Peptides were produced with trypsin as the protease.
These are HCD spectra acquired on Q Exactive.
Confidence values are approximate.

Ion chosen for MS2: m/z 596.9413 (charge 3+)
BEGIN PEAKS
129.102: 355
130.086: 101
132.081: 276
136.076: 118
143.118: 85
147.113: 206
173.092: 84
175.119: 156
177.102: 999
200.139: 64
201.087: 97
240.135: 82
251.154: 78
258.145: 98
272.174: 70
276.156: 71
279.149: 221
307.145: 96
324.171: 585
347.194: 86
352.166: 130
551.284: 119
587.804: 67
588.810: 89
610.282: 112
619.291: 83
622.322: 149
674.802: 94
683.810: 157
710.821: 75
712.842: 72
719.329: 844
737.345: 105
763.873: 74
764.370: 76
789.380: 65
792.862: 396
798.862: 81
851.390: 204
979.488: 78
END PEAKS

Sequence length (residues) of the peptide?
The peptide has 15 residues.

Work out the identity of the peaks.
147.113,y1+ +K
276.156,y2+ +E
347.194,y3+ +A
551.284,y5+ +GF
622.322,y6+ +A
737.345,y7+ +D
851.390,y8+ +N
979.488,y9+ +K
619.291,y11++ +EE
683.810,y12++ +E
719.329,y13++ +A
792.862,y14++ +F
352.166,b2+ +(+57.02)-FF
129.102,y1-H2O+
130.086,y1-NH3+
258.145,y2-H2O+
610.282,y11-H2O++
674.802,y12-H2O++
710.821,y13-NH3++
177.102,a1+
324.171,a2+
173.092,internal AE-CO
201.087,internal AE

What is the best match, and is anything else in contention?
(+57.02)-FFAEEEKNDAGFAEK (probable)